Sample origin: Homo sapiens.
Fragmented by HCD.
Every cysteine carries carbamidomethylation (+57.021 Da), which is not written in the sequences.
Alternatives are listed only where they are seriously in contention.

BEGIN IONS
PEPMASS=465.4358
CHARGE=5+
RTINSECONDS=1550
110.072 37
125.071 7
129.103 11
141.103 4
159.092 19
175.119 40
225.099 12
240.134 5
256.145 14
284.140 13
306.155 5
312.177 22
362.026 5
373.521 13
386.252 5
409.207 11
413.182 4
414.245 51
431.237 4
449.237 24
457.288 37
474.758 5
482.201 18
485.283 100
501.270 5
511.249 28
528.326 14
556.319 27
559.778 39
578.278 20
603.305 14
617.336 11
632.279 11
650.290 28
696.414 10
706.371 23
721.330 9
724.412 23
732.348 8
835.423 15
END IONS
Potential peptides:
1. RLSGAAPAHSAADPWEKEHHR, secure, 99%
Monoisotopic mass: 2322.1366 Da
Organism: Homo sapiens
Observed mass: 2322.143 Da
Residues whose order the peaks leave open: R1-G4, P7-A8, A11-D13
Annotation: 110.072: immonium H, 159.092: immonium W, 175.119: y1, 225.099: HS internal, 240.134: AAP internal, 256.145: PW-CO internal, 284.140: PW internal, 306.155: PAH internal, 312.177: y2, 373.521: y8+++, 386.252: a4, 409.207: y6-H2O++, 413.182: PWE internal, 414.245: b4, 431.237: b9++, 449.237: y3, 457.288: a5, 474.758: b10++, 485.283: b5, 501.270: b11-H2O++, 511.249: y7++, 528.326: a6, 556.319: b6, 559.778: y8++, 578.278: y4, 603.305: b13++, 696.414: a8, 706.371: y5, 724.412: b8, 835.423: y6